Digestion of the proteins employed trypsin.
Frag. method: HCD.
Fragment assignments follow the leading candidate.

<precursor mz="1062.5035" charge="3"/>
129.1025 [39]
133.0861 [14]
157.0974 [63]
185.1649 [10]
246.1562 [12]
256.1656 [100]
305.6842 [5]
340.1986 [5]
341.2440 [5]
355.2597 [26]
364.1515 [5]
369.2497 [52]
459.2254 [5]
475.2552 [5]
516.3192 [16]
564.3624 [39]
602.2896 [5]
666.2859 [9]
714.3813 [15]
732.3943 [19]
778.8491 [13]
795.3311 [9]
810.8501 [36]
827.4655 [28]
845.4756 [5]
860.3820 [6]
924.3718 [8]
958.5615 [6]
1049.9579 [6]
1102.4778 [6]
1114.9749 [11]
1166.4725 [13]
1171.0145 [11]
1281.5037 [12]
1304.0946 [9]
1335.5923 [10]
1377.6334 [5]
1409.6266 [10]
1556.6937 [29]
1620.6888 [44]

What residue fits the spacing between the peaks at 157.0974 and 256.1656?
The match is valine (V): gap 99.0682, residue mass 99.0684.

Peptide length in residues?
27 amino acid residues.

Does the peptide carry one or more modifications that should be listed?
Yes, as follows: carbamylation on the N-terminus and oxidation on M24.

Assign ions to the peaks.
246.1562 y2+
666.2859 y6+
795.3311 y7+
924.3718 y8+
1166.4725 y10+
1281.5037 y11+
1620.6888 y14+
810.8501 y14++
860.3820 y15++
1049.9579 y18++
1171.0145 y20++
1335.5923 y23++
157.0974 b1+
256.1656 b2+
369.2497 b3+
516.3192 b4+
732.3943 b6+
845.4756 b7+
958.5615 b8+
602.2896 y6-CH4SO+
1102.4778 y10-CH4SO+
1556.6937 y14-CH4SO+
778.8491 y14-CH4SO++
714.3813 b6-H2O+
827.4655 b7-H2O+
129.1025 a1+
340.1986 int. PNK
364.1515 int. FDT
475.2552 int. VLFD

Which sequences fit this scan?
[Carbamyl]-IVLFDTLLEEYSVPNKDNQEESGM[Oxidation]EAR
Est. probability: 90%

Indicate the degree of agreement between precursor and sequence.
The error is +0.5 ppm, given a calculated m/z of 1062.5030.

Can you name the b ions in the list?
b1, b2, b3, b4, b6, b7 and b8.